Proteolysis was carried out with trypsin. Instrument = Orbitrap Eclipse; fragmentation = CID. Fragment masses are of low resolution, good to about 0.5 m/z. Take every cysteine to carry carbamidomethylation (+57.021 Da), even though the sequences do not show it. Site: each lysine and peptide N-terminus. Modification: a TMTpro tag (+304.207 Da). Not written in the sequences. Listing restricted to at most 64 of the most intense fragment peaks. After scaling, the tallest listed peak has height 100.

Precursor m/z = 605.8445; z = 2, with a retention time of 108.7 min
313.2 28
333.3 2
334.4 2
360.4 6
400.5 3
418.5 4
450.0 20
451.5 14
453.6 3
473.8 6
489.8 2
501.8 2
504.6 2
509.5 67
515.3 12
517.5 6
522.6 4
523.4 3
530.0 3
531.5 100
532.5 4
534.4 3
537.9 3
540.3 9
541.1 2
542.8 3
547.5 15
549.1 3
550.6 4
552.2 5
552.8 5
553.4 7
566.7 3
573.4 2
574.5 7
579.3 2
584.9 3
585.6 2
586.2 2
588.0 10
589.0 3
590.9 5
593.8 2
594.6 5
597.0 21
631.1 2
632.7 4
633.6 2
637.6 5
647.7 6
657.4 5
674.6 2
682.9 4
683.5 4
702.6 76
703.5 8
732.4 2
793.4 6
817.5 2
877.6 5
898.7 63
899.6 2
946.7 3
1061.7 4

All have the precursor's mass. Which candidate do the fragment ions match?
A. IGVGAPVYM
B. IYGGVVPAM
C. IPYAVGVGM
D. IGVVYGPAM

Pick A, IGVGAPVYM. Counting the matched b and y ions gives 10 for A, 4 for B, 4 for C and 6 for D.

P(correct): 98%
Labelled peaks:
mz,ion
313.2,y2
418.5,b1
509.5,y4
574.5,b3
597.0,precursor-H2O++
702.6,b5
703.5,b5 13C
898.7,b7
899.6,b7 13C
1061.7,b8